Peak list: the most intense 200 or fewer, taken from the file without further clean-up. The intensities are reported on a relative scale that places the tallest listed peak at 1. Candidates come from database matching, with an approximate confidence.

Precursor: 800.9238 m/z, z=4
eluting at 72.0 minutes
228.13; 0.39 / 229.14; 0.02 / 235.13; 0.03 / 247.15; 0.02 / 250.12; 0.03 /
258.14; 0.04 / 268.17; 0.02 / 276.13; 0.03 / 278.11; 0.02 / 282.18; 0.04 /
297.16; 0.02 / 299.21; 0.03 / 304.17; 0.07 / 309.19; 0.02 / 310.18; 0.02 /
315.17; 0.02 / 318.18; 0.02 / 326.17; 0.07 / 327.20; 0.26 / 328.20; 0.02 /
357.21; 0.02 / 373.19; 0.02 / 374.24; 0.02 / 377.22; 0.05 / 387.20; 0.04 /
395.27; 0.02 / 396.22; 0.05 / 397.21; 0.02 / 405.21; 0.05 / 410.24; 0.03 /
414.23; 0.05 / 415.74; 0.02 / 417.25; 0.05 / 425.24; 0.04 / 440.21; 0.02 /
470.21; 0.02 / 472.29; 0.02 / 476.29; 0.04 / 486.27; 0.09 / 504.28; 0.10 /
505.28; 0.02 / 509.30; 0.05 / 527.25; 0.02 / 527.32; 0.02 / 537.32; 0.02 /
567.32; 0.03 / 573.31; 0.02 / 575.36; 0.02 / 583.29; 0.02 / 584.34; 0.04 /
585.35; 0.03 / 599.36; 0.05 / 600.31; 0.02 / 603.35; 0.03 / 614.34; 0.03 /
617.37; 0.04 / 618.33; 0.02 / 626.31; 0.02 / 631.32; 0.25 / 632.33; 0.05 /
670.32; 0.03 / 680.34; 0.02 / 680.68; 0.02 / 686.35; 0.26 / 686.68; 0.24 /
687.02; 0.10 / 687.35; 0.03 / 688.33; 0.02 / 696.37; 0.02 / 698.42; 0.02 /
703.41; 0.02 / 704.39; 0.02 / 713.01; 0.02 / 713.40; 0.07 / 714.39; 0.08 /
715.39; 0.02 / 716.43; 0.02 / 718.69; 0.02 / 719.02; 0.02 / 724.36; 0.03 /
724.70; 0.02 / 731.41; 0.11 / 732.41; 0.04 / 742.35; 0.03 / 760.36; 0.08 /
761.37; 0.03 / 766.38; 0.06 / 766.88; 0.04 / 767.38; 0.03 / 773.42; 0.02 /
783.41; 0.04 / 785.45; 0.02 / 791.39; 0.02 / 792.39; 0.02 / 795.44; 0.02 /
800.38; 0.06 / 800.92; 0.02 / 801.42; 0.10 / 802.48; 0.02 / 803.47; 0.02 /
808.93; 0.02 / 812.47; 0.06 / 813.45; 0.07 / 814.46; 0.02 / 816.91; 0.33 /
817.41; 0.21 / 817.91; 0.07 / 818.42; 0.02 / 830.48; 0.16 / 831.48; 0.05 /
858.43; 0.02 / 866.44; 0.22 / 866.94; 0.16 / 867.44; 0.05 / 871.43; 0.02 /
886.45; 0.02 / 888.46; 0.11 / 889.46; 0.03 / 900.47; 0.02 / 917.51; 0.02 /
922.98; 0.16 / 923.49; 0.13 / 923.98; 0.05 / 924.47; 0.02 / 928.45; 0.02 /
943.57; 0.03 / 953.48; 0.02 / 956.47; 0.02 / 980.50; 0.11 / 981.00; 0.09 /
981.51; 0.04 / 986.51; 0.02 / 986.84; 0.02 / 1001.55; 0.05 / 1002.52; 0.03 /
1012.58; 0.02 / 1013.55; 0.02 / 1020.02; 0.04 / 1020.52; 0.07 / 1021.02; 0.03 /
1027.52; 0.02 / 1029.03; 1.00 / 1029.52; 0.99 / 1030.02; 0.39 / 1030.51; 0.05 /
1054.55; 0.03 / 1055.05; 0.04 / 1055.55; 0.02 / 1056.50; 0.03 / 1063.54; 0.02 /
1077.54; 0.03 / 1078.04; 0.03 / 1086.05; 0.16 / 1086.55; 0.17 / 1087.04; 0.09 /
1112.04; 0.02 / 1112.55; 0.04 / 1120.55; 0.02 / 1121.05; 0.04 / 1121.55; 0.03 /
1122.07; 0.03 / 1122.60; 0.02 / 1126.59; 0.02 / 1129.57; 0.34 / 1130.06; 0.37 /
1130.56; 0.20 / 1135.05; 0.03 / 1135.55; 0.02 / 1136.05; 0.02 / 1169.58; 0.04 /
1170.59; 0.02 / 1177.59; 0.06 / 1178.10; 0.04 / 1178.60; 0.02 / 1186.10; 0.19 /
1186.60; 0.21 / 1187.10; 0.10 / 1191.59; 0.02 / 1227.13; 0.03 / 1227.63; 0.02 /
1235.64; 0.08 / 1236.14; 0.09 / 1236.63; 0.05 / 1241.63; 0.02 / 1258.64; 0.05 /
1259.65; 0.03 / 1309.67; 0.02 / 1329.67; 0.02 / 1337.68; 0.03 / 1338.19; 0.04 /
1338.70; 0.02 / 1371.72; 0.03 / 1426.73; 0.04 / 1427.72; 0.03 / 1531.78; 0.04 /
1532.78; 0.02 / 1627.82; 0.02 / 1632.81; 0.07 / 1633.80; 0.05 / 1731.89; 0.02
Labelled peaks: y3 +NLK = 374.24, y5 +PC(+57.02) = 631.32, y6 +E = 760.36, y7 +K = 888.46, y8 +I = 1001.55, y10 +EQ = 1258.64, y11 +L = 1371.72, y12 +C(+57.02) = 1531.78, y12^2 = 766.38, y13 +T = 1632.81, y13^2 = 816.91, y14^2 +V = 866.44, y15^2 +L = 922.98, y16^2 +D = 980.50, y17^2 +P = 1029.03, y17^3 = 686.35, y18^2 +N = 1086.05, y18^3 = 724.36, y19^2 +S = 1129.57, y20^2 +I = 1186.10, y21^2 +V = 1235.64, y23^2 +GF = 1337.68, b2 +NL = 228.13, b3 +V = 327.20, b4 +S = 414.23, b5 +L = 527.32, b6 +G = 584.34, b7 +F = 731.41, b8 +V = 830.48, y3-17 = 357.21, y6-18 = 742.35, y7-17 = 871.43, y17-18^2 = 1020.02, y17-17^2 = 1020.52, y19-18^2 = 1120.55, y19-17^2 = 1121.05, y20-17^2 = 1177.59, y21-17^2 = 1227.13, b3-18 = 309.19, b3-17 = 310.18, b4-18 = 396.22, b4-17 = 397.21, b5-18 = 509.30, b6-17 = 567.32, b7-18 = 713.40, b7-17 = 714.39, b8-18 = 812.47, b8-17 = 813.45, b10-18 = 1012.58, a3 = 299.21, a7 = 703.41, a8 = 802.48, internal FV = 247.15, internal KE = 258.14, internal ISN-18 = 297.16, internal GFV = 304.17, internal ISN = 315.17, internal LGF = 318.18, internal PDL = 326.17, internal SLGF = 405.21, internal LGFV = 417.25, internal PDLV = 425.24, internal NPDL = 440.21, b2 isotope = 229.14, b3 isotope = 328.20, b6 isotope = 585.35, y17^3 isotope = 686.68, y17^3 2nd isotope = 687.02, y17^3 3rd isotope = 687.35, b7-17 isotope = 715.39, y18^3 isotope = 724.70, b7 isotope = 732.41, y6 isotope = 761.37, y12^2 isotope = 766.88, b8-17 isotope = 814.46, y13^2 isotope = 817.41, y13^2 2nd isotope = 817.91, b8 isotope = 831.48, y14^2 isotope = 866.94, y14^2 2nd isotope = 867.44, y7 isotope = 889.46, y15^2 isotope = 923.49, y15^2 2nd isotope = 923.98, y16^2 isotope = 981.00, y16^2 2nd isotope = 981.51, y17-17^2 isotope = 1021.02, y17^2 isotope = 1029.52, y17^2 2nd isotope = 1030.02, y18^2 isotope = 1086.55, y18^2 2nd isotope = 1087.04, y19-17^2 isotope = 1121.55, y19^2 isotope = 1130.06, y19^2 2nd isotope = 1130.56, y20-17^2 isotope = 1178.10, y20-17^2 2nd isotope = 1178.60, y20^2 isotope = 1186.60, y20^2 2nd isotope = 1187.10, y21-17^2 isotope = 1227.63, y21^2 isotope = 1236.14, y21^2 2nd isotope = 1236.63, y10 isotope = 1259.65, y23^2 isotope = 1338.19, y12 isotope = 1532.78
First choice: NLVSLGFVISNPDLVTC(+57.02)LEQIKEPC(+57.02)NLK (confident, 99%)
Modifications: carbamidomethylation on C17 and carbamidomethylation on C25 | Monoisotopic mass: 3199.6621 Da | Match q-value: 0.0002 | Protein's organism: Homo sapiens | Precursor neutral mass: 3199.666 Da | Residues whose order the peaks leave open: N1-L2, E19-Q20, P24-C25, N26-K28

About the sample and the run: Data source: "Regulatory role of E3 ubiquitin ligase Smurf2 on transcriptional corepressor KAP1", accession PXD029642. Species sampled: Homo sapiens. Conditions of this sample: strain: HEK293T; material: cells; genotype: FLAG-KAP1 overexpression. Cleaved with trypsin. Acquisition details: instrument Q Exactive, fragmentation HCD.